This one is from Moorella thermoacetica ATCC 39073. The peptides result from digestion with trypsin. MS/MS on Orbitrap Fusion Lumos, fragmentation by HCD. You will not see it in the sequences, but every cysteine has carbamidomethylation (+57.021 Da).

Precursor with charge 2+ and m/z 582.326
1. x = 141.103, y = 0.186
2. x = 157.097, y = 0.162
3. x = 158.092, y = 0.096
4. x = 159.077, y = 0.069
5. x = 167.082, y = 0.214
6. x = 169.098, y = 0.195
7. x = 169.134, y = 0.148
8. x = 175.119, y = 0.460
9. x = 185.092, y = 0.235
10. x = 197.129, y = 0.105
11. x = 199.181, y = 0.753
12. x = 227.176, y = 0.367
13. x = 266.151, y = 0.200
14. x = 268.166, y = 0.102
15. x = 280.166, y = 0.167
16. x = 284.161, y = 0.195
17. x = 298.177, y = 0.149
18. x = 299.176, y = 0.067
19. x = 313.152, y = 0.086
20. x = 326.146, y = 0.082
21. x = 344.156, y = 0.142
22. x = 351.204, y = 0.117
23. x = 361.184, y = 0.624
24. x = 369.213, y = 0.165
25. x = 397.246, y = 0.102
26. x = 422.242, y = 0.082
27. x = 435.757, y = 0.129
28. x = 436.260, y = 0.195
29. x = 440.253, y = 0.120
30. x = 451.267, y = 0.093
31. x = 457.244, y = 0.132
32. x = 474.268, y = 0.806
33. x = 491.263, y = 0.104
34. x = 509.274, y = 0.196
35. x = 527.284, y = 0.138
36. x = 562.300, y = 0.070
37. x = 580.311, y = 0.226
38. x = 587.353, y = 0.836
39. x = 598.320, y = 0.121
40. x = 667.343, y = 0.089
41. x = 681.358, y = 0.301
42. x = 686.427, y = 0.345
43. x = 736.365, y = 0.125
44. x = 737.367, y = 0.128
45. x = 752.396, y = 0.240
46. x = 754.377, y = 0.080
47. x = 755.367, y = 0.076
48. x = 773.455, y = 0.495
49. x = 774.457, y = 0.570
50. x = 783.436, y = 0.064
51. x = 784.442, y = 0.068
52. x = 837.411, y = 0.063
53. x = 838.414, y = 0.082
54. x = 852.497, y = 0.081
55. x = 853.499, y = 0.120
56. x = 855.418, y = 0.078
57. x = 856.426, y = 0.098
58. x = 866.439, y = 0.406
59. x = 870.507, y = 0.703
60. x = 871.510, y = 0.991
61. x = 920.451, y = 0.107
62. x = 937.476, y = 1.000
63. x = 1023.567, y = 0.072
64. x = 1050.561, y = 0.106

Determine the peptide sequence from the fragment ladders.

The neutral mass is 1162.637 Da for the 2+ precursor at m/z 582.326.

y ladder, read from the C-terminal end, beginning with water plus a proton (19.018):
y1 175.119: +156.101 = R
y3 451.267: +276.148 = a gap consistent with L/I + Y
y4 580.311: +129.044 = E
y5 681.358: +101.047 = T
y6 752.396: +71.038 = A
y7 866.439: +114.043 = N
y8 937.476: +71.037 = A
y9 1050.561: +113.085 = L/I
MH+ exceeds the last y ion by 113.08, corresponding to L/I

Reading, N- to C-terminus: LLANATE(276.148 Da)R (unresolved stretches are given as masses). L = Leu or Ile.

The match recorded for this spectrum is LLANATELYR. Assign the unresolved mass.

Gap 276.148 -> LY (276.147)
The whole peptide comes to 1162.635 Da, against 1162.637 measured.

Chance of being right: 0.99
Explained peaks:
158.092  y1-NH3
175.119  y1
199.181  a2
227.176  b2
451.267  y3
562.300  y4-H2O
580.311  y4
681.358  y5
752.396  y6
866.439  y7
920.451  y8-NH3
937.476  y8
1050.561  y9